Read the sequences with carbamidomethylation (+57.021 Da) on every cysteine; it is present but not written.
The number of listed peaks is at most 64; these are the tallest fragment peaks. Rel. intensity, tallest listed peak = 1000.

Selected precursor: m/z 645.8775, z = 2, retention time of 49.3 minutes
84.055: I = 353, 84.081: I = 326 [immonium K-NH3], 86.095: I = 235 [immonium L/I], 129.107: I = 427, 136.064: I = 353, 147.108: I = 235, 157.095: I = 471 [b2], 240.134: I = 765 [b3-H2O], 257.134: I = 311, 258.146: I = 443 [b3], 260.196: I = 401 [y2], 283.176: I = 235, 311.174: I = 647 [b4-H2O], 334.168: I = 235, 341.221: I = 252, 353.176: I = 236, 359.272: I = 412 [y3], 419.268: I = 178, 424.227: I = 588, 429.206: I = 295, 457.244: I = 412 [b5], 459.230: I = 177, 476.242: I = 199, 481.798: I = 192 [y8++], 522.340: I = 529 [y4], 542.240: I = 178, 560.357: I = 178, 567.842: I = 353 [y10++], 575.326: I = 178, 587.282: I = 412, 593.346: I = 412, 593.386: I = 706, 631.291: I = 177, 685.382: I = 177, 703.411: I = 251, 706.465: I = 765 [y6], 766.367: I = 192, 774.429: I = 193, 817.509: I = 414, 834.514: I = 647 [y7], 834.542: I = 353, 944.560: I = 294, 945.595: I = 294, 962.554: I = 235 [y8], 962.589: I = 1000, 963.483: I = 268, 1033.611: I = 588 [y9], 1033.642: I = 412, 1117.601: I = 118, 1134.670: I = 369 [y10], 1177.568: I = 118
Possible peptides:
  GVTAQQIAYVLK, probability 99%
Modified residues: none | Error: +4.7 ppm | Intensity explained: 43% | Cleavages seen: 8 of 11 | Precursor neutral mass: 1289.740 Da

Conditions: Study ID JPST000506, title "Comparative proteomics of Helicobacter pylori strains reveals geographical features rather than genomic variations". Conditions of this sample: organism: Helicobacter pylori. Proteolytic enzyme: trypsin.